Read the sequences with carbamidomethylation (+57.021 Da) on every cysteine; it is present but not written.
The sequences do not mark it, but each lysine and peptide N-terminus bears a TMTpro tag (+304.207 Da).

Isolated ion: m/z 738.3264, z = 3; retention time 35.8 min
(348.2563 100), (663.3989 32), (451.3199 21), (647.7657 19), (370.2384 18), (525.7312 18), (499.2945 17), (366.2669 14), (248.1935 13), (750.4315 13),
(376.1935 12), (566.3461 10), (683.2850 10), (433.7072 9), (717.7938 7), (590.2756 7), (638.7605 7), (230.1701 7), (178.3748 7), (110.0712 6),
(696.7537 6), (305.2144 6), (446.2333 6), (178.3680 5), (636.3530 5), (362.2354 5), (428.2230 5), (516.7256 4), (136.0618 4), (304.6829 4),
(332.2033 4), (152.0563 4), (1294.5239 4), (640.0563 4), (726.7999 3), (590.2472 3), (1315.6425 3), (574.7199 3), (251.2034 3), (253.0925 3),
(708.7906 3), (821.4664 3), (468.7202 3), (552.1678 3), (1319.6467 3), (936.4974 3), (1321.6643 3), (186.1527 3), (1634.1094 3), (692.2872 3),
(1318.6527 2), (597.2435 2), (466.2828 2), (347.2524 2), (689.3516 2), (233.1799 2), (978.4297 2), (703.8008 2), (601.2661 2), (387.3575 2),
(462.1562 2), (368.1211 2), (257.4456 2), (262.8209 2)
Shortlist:
#1 GHHDDS[Phospho]DEDASPDK [99%]
Modifications: phosphorylation on S6
Formula: C75[13C]14H136N21[15N]4O38P
Precursor error: +0.3 ppm
Bonds covered: 12 of 13
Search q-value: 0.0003
Species: Mus musculus
Observed mass: 2211.957 Da
Order not fixed by the main ion series: S6-D7
Matched peaks: 451.32 = y1, 566.35 = y2, 663.40 = y3, 332.20 = y3(2+), 750.43 = y4, 821.47 = y5, 936.50 = y6, 362.24 = b1, 499.29 = b2, 636.35 = b3, 376.19 = b4(2+), 433.71 = b5(2+), 574.72 = b7(2+), 696.75 = b9(2+), 525.73 = b7-H3PO4(2+), 590.25 = b8-H3PO4(2+), 1294.52 = b9-H3PO4, 647.77 = b9-H3PO4(2+), 683.29 = b10-H3PO4(2+), 726.80 = b11-H3PO4(2+), 253.09 = internal HD, 368.12 = internal HDD, 110.07 = immonium H, 305.21 = intact tag

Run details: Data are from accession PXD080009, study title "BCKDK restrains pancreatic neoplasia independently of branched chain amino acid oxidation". Taxonomy: Mus musculus. Experimental condition: material: pancreas tissue; extract: phosphopeptide enrichment (Fe-NTA). Proteolysis was carried out with trypsin. Instrument used: Orbitrap Fusion Lumos. Fragmentation used: HCD.